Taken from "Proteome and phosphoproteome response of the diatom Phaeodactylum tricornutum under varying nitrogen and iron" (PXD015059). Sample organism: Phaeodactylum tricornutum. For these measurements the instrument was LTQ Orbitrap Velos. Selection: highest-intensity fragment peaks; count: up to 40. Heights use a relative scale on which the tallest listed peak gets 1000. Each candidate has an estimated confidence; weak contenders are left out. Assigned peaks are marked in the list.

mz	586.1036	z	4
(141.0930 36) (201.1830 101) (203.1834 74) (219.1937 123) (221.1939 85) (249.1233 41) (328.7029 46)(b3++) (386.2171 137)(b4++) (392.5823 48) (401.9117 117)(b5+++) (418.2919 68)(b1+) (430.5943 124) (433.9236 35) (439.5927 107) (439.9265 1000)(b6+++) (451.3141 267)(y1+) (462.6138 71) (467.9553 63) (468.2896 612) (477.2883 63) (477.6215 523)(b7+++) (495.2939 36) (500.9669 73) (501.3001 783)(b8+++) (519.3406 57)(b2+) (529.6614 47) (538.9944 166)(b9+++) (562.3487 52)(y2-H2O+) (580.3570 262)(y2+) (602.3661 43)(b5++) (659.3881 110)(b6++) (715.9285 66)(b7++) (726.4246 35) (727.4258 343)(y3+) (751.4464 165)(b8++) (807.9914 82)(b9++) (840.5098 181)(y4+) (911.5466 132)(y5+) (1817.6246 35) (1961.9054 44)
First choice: (itraq8)-LTHDK(itraq8)NIALFEK(itraq8), probability 99%
Modified residues: an iTRAQ 8-plex tag on the N-terminus, an iTRAQ 8-plex tag on K5 and an iTRAQ 8-plex tag on K12; Share of listed intensity explained: 71%; Cleavages seen: 11 of 11; Neutral mass: 2340.385 Da